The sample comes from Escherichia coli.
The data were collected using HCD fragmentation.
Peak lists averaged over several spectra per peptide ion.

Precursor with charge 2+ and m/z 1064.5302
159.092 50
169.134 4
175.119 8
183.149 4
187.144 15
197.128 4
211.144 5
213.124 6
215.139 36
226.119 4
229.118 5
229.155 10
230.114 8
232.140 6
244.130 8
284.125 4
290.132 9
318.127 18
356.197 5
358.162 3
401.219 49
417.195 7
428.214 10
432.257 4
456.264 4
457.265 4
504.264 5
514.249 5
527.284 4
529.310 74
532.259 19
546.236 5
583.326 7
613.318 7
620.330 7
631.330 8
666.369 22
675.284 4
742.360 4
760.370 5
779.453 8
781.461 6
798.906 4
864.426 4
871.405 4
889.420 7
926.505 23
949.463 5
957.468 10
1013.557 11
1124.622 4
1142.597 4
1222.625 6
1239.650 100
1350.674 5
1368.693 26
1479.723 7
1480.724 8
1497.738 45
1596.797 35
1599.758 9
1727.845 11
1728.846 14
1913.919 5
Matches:
#1 TIWMVEEPESFLHPSLGR, probability 99%
Modifications: none; Calculated monoisotopic mass: 2127.0459 Da; Cleavages seen: 14 of 17
Fragment assignments:
159.092 50 immonium W
169.134 4 unassigned
175.119 8 y1
183.149 4 unassigned
187.144 15 a2
197.128 4 b2-H2O
211.144 5 unassigned
213.124 6 unassigned
215.139 36 b2
226.119 4 unassigned
229.118 5 VE internal
229.155 10 unassigned
230.114 8 unassigned
232.140 6 y2
244.130 8 unassigned
284.125 4 unassigned
290.132 9 WM-CO internal
318.127 18 WM internal
356.197 5 unassigned
358.162 3 VEE internal
401.219 49 b3
417.195 7 WMV internal
428.214 10 unassigned
432.257 4 y4
456.264 4 unassigned
457.265 4 unassigned
504.264 5 a4
514.249 5 b4-H2O
527.284 4 unassigned
529.310 74 y5
532.259 19 b4
546.236 5 WMVE internal
583.326 7 unassigned
613.318 7 b5-H2O
620.330 7 y11++
631.330 8 b5
666.369 22 y6
675.284 4 unassigned
742.360 4 b6-H2O
760.370 5 b6
779.453 8 y7
781.461 6 unassigned
798.906 4 y14++
864.426 4 y15++
871.405 4 b7-H2O
889.420 7 b7
926.505 23 unassigned
949.463 5 unassigned
957.468 10 y16++
1013.557 11 y9
1124.622 4 unassigned
1142.597 4 y10
1222.625 6 y11-NH3
1239.650 100 y11
1350.674 5 y12-H2O
1368.693 26 y12
1479.723 7 y13-H2O
1480.724 8 y13-H2O M+1
1497.738 45 y13
1596.797 35 y14
1599.758 9 b13
1727.845 11 y15
1728.846 14 y15 M+1
1913.919 5 y16